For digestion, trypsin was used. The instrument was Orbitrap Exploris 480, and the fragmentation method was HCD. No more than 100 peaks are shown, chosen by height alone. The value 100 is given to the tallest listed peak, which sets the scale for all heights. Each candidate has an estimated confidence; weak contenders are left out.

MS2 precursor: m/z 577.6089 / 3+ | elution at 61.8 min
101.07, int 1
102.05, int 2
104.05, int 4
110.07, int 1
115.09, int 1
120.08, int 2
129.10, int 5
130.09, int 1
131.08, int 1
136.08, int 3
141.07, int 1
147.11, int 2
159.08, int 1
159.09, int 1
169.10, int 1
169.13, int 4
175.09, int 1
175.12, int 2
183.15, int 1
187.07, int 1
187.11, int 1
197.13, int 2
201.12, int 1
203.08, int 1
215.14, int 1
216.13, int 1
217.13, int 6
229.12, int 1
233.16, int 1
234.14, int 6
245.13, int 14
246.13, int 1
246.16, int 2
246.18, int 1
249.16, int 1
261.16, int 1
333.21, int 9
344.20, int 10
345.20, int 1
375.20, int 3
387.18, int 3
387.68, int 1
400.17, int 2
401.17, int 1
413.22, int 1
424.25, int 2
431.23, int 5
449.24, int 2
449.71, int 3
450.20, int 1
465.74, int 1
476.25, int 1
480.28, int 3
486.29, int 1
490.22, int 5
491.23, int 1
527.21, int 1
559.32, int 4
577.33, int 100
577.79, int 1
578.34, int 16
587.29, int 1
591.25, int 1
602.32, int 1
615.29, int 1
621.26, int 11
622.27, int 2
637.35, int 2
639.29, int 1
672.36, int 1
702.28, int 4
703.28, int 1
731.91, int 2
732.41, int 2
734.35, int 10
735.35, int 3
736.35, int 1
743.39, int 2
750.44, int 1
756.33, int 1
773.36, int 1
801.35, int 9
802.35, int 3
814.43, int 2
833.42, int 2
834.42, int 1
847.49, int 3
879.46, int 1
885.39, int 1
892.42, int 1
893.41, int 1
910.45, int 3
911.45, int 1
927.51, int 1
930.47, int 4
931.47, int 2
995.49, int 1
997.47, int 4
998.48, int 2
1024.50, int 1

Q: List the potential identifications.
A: {"ADYSHQVPVIMDEAR": "confident, 99%"}

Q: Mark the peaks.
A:
621.26 y5+
734.35 y6+
801.35 b7+
490.22 y4+
702.28 b6+
930.47 y8+
104.05 Imm-M
997.47 b9+
136.08 Imm-Y
735.35 y6+ iso1
449.71 b8++
802.35 b7+ iso1
375.20 y3+
833.42 y7+
622.27 y5+ iso1
246.16 y2+
175.12 y1+
998.48 b9+ iso1
102.05 Imm-E
931.47 y8+ iso1
110.07 Imm-H
159.08 a2+
187.07 b2+
703.28 b6+ iso1
465.74 y8++
450.20 b8++ iso1
101.07 Imm-Q
773.36 a7+
491.23 y4+ iso1
834.42 y7+ iso1